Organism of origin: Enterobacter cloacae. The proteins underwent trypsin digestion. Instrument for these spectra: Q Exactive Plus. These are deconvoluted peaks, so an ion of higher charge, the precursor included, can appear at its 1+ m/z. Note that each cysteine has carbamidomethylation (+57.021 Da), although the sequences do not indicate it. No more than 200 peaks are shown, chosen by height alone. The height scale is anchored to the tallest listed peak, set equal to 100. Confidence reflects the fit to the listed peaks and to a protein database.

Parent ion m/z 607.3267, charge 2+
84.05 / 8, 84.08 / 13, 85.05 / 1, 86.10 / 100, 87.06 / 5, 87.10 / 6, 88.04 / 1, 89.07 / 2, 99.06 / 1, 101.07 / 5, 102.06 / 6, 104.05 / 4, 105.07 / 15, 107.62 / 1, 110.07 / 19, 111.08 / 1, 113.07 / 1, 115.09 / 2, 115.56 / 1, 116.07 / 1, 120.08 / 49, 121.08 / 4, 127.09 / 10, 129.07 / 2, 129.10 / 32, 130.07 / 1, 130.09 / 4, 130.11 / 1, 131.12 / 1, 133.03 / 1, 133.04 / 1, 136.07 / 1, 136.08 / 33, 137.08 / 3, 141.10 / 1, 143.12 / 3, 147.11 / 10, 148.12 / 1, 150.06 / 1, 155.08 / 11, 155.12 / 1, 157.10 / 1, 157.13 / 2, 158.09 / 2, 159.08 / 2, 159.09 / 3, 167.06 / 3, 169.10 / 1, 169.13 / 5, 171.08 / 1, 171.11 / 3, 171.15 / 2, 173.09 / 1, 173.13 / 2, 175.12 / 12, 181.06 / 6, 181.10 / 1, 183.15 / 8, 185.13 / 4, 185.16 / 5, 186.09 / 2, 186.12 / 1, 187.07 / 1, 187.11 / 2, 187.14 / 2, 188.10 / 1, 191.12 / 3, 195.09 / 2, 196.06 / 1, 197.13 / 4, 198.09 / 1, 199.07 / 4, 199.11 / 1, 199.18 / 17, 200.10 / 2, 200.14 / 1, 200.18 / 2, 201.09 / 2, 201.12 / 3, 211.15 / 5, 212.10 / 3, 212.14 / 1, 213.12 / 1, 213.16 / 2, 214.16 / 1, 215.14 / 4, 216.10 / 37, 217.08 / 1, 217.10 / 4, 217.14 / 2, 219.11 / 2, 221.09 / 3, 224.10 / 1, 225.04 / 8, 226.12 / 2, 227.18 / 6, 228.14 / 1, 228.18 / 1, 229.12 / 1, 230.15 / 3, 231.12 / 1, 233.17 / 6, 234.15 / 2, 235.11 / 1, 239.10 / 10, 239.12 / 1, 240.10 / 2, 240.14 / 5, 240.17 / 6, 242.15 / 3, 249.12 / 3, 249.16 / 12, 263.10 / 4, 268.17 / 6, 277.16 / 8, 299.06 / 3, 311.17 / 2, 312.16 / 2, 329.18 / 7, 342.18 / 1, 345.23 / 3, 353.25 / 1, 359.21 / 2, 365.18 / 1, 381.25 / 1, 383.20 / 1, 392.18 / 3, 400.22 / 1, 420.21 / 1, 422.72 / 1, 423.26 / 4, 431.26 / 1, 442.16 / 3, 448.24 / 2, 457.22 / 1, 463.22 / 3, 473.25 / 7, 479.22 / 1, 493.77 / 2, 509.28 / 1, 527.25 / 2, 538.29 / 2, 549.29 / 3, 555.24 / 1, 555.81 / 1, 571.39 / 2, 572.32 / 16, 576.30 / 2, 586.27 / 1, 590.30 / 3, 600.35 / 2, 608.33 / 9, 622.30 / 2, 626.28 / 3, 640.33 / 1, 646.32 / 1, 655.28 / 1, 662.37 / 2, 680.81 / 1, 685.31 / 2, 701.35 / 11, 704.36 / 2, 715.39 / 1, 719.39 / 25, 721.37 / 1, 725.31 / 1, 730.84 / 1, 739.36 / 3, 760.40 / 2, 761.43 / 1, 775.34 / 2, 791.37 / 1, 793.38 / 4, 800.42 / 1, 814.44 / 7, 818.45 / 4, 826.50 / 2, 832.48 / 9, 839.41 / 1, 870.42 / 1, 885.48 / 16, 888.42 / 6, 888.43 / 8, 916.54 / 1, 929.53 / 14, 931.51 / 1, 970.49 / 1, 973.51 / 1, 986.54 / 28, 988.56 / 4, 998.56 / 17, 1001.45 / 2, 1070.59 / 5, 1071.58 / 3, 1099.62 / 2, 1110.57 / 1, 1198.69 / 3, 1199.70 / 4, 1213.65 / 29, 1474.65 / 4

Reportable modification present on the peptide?
None to report.

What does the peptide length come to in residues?
Peptide length = 10 residues.

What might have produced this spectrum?
SQLAIYDYIK
Estimated probability: 0.99
Other contenders: none found

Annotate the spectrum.
- imm. Q-NH3, 84.05
- imm. K-NH3, 84.08
- imm. Q-NH3 13C, 85.05
- imm. L/I, 86.10
- imm. L/I 13C, 87.10
- imm. D, 88.04
- imm. Q, 101.07
- y1-H2O, 129.10
- y1-NH3, 130.09
- y1-H2O 13C, 130.11
- imm. Y, 136.08
- imm. Y 13C, 137.08
- y1, 147.11
- y1 13C, 148.12
- a2, 188.10
- b2-H2O, 198.09
- b2-NH3, 199.07
- b2, 216.10
- b2 13C, 217.10
- b3-H2O, 311.17
- b3-NH3, 312.16
- b3, 329.18
- y5-H2O++, 342.18
- b4-NH3, 383.20
- int IYD, 392.18
- b4, 400.22
- y3, 423.26
- int YDY, 442.16
- int AIYD, 463.22
- y4, 538.29
- int IYDY, 555.24
- y5, 701.35
- y6, 814.44
- y7, 885.48
- y8, 998.56
- prec, 1213.65

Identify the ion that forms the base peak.
What appears at m/z 86.10 is imm. L/I, namely the immonium ion of leucine or isoleucine.